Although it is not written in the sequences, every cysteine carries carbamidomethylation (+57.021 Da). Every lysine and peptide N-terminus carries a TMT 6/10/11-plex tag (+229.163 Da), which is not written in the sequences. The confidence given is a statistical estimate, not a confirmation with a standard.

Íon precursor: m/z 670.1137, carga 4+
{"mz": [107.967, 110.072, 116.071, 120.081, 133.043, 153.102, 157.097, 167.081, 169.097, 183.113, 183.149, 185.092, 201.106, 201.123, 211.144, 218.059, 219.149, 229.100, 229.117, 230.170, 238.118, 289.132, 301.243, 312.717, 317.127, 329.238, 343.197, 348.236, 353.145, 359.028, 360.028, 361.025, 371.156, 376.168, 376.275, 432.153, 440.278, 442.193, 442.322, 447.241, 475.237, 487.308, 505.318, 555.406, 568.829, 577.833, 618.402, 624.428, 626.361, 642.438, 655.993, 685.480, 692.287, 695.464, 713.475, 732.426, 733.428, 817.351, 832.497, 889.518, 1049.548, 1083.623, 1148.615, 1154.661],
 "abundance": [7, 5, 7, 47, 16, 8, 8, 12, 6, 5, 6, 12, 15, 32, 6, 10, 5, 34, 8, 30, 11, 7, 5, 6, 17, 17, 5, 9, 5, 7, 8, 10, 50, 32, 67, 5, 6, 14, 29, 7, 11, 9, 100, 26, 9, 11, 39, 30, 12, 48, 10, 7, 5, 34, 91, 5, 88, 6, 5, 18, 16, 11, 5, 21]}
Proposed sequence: VIISAPSADAPMFVCGVN(deam)LEK, probability 99%
Modifications: deamidation on N18
Error: -0.6 ppm
Bonds covered: 15 of 20
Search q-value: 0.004
Precursor neutral mass: 2676.426 Da
Matched peaks: {"Imm-F": 120.081, "Imm-C(cam)": 133.043, "internal-GV": 157.097, "internal-PS-18": 167.081, "internal-AP": 169.097, "internal-IS-18": 183.113, "internal-PS": 185.092, "internal-PM-28": 201.106, "internal-IS": 201.123, "internal-CG": 218.059, "internal-PM": 229.100, "internal-N(deam)L": 229.117, "tag ion": 230.170, "a(1)": 301.243, "internal-VCG": 317.127, "b(1)": 329.238, "internal-PSAD": 371.156, "internal-PMF": 376.168, "y(1)": 376.275, "internal-CGVN(deam)": 432.153, "internal-PSADA": 442.193, "b(2)": 442.322, "internal-PMFV": 475.237, "y(2)-18": 487.308, "y(2)": 505.318, "b(3)": 555.406, "y(3)": 618.402, "b(4)-18": 624.428, "b(4)": 642.438, "a(5)": 685.480, "internal-PMFVCG": 692.287, "b(5)-18": 695.464, "b(5)": 713.475, "y(4)": 733.428, "y(5)": 832.497, "y(6)": 889.518, "y(7)": 1049.548, "b(9)": 1083.623, "y(8)": 1148.615, "b(10)": 1154.661}

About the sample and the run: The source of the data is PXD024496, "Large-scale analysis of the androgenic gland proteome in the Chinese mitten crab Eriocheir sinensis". Sample: Eriocheir sinensis. Sample conditions: material: androgenic gland. Enzyme used for proteolysis: trypsin. The peptide ions were fragmented by HCD; the mass spectrometer was Q Exactive HF.